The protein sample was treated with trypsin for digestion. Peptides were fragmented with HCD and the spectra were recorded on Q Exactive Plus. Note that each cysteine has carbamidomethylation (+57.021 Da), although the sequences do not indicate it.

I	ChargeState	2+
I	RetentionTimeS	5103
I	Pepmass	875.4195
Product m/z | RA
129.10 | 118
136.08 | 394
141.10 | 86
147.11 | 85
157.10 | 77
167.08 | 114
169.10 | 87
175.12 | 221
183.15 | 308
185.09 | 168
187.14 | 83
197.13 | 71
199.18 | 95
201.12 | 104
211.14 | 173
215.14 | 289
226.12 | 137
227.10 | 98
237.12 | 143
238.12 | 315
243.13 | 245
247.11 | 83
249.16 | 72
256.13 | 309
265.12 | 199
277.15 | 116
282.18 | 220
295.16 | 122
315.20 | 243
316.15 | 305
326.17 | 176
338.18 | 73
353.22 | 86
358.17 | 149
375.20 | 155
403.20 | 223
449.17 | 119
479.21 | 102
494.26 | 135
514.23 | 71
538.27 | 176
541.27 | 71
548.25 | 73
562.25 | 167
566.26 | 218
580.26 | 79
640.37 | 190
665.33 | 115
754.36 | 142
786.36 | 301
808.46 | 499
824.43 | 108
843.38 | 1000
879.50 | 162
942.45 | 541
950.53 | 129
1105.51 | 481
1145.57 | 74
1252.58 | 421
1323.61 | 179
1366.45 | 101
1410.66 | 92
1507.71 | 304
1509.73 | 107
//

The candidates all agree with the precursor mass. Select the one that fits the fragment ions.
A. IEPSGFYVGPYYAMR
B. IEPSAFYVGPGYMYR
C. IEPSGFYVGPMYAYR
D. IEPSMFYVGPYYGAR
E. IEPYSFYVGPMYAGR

B, namely IEPSAFYVGPGYMYR. Match counts for b and y ions: 6 for A, 12 for B, 7 for C, 6 for D and 5 for E.

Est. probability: 0.99
Ion assignments:
y1	175.12
y2	338.18
y6	786.36
y7	843.38
y8	942.45
y9	1105.51
y10	1252.58
y11	1323.61
y12	1410.66
y13	1507.71
y13 2+	754.36
b2	243.13
a2	215.14
internal-PSA-H2O	238.12
internal-PSA	256.13
internal-PSAF	403.20
internal-PSAFY	566.26
internal-PSAFYV	665.33
imm Y	136.08